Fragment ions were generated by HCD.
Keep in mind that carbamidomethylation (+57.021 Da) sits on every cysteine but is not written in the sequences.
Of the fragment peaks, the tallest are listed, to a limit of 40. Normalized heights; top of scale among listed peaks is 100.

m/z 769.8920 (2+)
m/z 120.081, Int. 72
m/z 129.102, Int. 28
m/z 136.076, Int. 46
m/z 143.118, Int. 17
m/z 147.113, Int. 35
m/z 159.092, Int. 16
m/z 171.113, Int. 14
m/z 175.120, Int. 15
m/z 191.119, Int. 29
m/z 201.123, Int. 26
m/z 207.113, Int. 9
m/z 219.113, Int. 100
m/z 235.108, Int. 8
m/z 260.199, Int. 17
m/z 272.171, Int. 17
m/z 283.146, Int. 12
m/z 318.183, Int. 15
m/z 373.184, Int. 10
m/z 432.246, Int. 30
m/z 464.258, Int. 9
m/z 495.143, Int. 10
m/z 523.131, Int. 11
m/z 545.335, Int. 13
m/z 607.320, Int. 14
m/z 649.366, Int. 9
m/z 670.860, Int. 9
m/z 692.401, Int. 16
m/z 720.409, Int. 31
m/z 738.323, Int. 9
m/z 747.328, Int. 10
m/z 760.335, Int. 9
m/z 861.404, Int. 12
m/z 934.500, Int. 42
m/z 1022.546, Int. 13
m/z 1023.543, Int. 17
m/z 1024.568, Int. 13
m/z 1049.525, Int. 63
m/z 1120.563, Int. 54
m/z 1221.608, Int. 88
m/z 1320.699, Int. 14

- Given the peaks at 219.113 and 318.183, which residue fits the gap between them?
  Spacing 99.070 -> valine (V), residue mass 99.068.

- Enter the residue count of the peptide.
  Length: 15 residues.

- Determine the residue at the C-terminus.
  Residue: lysine (K).

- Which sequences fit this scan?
  #1 FAVTADGNAFIGDIK (fairly high, 90%)

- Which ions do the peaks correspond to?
    120.081 imm(F)
  129.102 y1-H2O
  143.118 int. AV-CO
  147.113 y1
  171.113 int. AV
  191.119 a2
  201.123 int. VT
  219.113 b2
  260.199 y2
  318.183 b3
  432.246 y4
  545.335 y5
  692.401 y6
  934.500 y9
  1049.525 y10
  1120.563 y11
  1221.608 y12
  1320.699 y13

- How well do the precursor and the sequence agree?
  Calculated m/z: 769.8961; error: -5.3 ppm.

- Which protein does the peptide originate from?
  Inter-alpha-trypsin inhibitor heavy chain H1 (ITIH1, P19827), residues 100 to 114.

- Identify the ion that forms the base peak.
  The peak at m/z 219.113 comes from b2, that is, the first 2 residues (FA), charge 1+.

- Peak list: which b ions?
  b2 and b3.